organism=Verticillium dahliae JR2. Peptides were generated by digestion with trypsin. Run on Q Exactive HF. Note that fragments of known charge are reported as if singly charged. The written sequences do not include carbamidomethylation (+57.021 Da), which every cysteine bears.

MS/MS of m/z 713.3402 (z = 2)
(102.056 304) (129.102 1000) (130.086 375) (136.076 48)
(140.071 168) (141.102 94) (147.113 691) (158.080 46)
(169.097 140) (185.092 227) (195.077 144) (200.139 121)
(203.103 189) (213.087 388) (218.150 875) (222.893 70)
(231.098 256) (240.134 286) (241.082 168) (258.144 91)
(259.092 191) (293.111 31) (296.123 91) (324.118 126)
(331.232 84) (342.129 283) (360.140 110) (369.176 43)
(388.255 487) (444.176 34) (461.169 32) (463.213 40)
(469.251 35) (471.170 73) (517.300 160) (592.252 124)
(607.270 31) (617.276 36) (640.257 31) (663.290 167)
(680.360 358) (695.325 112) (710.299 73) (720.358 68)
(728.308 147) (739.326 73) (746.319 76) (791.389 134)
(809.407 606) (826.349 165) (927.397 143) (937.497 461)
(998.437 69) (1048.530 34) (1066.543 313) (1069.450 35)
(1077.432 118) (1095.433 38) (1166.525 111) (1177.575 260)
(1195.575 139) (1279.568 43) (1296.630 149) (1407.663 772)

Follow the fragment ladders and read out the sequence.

A precursor at m/z 713.3402 with charge 2+ means a neutral mass of 1424.666 Da.

y ladder, read from the C-terminal end, beginning with water plus a proton (19.018):
y1 147.113: +128.095 = K
y2 218.150: +71.037 = A
y3 331.232: +113.082 = L/I
y4 388.255: +57.023 = G
y5 517.300: +129.045 = E
y6 680.360: +163.060 = Y
y7 809.407: +129.047 = E
y8 937.497: +128.090 = K
y9 1066.543: +129.046 = E
y10 1195.575: +129.032 = E
y11 1296.630: +101.055 = T
How far from the last y ion to MH+? 129.04 = E

b series, read from the N-terminus, starting from a proton (1.007):
b2 231.098: +230.091 = possibly E + T, or M + V (order not shown)
b3 360.140: +129.042 = E
b5 617.276: +257.136 = possibly A + W, or E + K, or R + T (order not shown)
b6 746.319: +129.043 = E
b(n) 1279.568: +533.249 = a gap, left open
MH+ - H2O - last b ion: 128.09 = K

The peptide matched here is ETEEKEYEGLAK; its mass is calculated as 1424.667 Da. The mass differences alone cannot distinguish L from I.

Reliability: very strong
Ions assigned:
ion	m/z
y1-H2O	129.102
y2	218.150
y1	147.113
y7	809.407
y4	388.255
y8	937.497
b2-H2O	213.087
y1-NH3	130.086
y6	680.360
y9	1066.543
a1	102.056
int EK-H2O	240.134
b3-H2O	342.129
y10-H2O	1177.575
b2	231.098
int EE	259.092
a2	203.103
int EE-H2O	241.082
y5	517.300
y11	1296.630
b6-H2O	728.308
y10	1195.575
y7-H2O	791.389
y2-H2O	200.139
b9-H2O	1077.432
b3	360.140
int EK	258.144
y3	331.232
b6	746.319
b4-H2O	471.170
immonium Y	136.076
b11	1279.568
b5	617.276
y8 2+	469.251
y9-H2O	1048.530
int EY	293.111